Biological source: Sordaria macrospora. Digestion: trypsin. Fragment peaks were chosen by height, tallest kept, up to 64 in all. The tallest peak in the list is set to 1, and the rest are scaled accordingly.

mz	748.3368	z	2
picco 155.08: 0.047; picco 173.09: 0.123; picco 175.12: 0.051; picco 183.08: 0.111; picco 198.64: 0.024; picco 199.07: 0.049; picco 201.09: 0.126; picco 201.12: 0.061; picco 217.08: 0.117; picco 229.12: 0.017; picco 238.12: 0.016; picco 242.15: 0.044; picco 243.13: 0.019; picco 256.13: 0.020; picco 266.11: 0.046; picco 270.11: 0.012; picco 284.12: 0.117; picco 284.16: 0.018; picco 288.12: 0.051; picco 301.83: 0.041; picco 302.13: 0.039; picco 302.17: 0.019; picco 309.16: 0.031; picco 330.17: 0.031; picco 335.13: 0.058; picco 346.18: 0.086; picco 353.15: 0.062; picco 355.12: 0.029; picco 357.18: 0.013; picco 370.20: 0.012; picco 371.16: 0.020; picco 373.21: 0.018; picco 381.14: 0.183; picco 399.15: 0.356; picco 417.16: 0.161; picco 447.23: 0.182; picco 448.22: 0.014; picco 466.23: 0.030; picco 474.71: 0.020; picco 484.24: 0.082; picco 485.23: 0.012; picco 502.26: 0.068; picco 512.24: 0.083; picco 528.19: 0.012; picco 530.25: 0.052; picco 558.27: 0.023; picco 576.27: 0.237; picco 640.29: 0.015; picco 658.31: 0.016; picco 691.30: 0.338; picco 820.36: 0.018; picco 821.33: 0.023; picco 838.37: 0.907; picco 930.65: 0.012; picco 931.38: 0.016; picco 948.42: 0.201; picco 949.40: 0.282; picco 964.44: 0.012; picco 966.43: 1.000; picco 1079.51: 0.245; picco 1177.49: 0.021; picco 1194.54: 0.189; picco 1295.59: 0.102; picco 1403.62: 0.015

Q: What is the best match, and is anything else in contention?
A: EATDIQFDETGNR
Confidence: confident, 99%

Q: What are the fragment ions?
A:
a2	173.09
y1	175.12
b2-H2O	183.08
int TD-H2O	199.07
b2	201.09
int DI-CO	201.12
int TD	217.08
int DI	229.12
int IQ	242.15
int ATD-H2O	270.11
b3-H2O	284.12
int ATD	288.12
b3	302.13
int TDI	330.17
y3	346.18
int DIQ	357.18
b4-H2O	399.15
b4	417.16
y4	447.23
y8-H2O²⁺	474.71
b5-H2O	512.24
b5	530.25
y5-H2O	558.27
y5	576.27
b6-H2O	640.29
y6	691.30
y7-H2O	820.36
y7	838.37
y8-H2O	948.42
y8-NH3	949.40
y8	966.43
y9	1079.51
y10	1194.54
y11	1295.59

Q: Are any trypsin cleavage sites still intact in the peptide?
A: No missed cleavages.